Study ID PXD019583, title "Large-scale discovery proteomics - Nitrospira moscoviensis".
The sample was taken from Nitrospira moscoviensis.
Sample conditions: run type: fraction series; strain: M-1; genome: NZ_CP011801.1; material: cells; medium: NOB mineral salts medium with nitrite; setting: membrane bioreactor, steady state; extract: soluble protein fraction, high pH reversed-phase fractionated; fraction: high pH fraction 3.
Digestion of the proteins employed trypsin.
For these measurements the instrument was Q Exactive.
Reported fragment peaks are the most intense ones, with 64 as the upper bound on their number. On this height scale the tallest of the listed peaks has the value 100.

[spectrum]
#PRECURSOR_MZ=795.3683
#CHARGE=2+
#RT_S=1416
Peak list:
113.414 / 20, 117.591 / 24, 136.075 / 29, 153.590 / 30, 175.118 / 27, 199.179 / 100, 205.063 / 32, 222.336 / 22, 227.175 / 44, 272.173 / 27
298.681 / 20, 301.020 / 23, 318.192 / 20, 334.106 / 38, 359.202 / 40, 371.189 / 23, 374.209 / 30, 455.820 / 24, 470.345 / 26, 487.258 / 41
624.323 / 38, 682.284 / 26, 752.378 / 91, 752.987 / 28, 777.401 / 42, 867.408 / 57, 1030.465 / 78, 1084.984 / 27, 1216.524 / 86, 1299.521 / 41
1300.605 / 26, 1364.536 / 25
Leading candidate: IIM[+15.9949]GEYDGAHQSPR
How sure: very strong
Modifications: oxidation on M3
Calculated mass: 1588.7304 Da
Precursor mass error: -5.2 ppm
From protein: Putative Cytochrome c (NITMOv2_0739, A0A0K2G8B3)
Precursor neutral mass: 1588.722 Da
Residues the ladder does not order: G4-E5, G8-A9
Fragment assignments:
175.118	y1
272.173	y2
359.202	y3
487.258	y4
624.323	y5
752.378	y7
867.408	y8
1030.465	y9
1216.524	y11
682.284	y12++
227.175	b2
374.209	b3
199.179	a2
205.063	internal M[+15.9949]G
334.106	internal M[+15.9949]GE
136.075	Y immonium